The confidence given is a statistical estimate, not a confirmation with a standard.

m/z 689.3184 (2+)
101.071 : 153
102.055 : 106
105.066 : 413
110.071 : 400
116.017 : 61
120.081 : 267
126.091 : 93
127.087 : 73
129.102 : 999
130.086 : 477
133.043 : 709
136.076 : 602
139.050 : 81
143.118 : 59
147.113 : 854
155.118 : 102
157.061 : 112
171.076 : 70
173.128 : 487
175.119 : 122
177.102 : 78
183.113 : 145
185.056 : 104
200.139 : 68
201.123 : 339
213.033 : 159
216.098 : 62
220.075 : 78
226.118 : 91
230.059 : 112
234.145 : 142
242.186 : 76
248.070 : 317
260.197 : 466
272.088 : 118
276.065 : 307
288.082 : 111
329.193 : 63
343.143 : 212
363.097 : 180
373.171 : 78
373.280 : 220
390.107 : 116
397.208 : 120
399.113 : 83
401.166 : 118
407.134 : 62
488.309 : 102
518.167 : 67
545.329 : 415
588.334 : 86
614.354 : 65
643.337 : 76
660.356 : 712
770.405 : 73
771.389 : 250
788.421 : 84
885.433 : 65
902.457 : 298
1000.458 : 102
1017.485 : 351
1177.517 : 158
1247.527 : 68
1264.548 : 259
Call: ISC(cam)DNQN(deam)GDILK
Match confidence: 0.99
Modified residues: carbamidomethylation on C3 and deamidation on N7; Theoretical neutral mass: 1376.6242 Da; Error: -1.4 ppm; Bond coverage: 11 of 11; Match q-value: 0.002; Species: Plasmodium falciparum; Order not fixed by the main ion series: none
Peak assignments:
- Imm-Q, 101.071
- y1-H2O, 129.102
- y1-NH3, 130.086
- Imm-C(cam), 133.043
- y1, 147.113
- a2, 173.128
- b2-H2O, 183.113
- b2, 201.123
- int(SC(cam)-CO), 220.075
- int(SC(cam)-H2O), 230.059
- y2-H2O, 242.186
- int(SC(cam)), 248.070
- y2, 260.197
- int(C(cam)D), 276.065
- int(N(deam)GD), 288.082
- b3-H2O, 343.143
- int(SC(cam)D), 363.097
- y3, 373.280
- int(C(cam)DN), 390.107
- int(N(deam)GDI), 401.166
- y4, 488.309
- int(C(cam)DNQ), 518.167
- y5, 545.329
- y6, 660.356
- y7-H2O, 770.405
- y7-NH3, 771.389
- y7, 788.421
- y8-NH3, 885.433
- y8, 902.457
- y9-NH3, 1000.458
- y9, 1017.485
- y10, 1177.517
- y11-NH3, 1247.527
- y11, 1264.548

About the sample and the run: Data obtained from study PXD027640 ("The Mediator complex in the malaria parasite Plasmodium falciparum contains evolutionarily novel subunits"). Biological source: Plasmodium falciparum 3D7. Co-immunoprecipitation of HA-tagged PfMed31 from P. falciparum 3D7 parasites; bound proteins analysed by LC-MS/MS on a Q Exactive. Conditions of this sample: strain: 3D7; genotype: PfMed31 HA-tagged; treatment: bait: PfMed31-HA. Digestion: trypsin. Acquired on Q Exactive.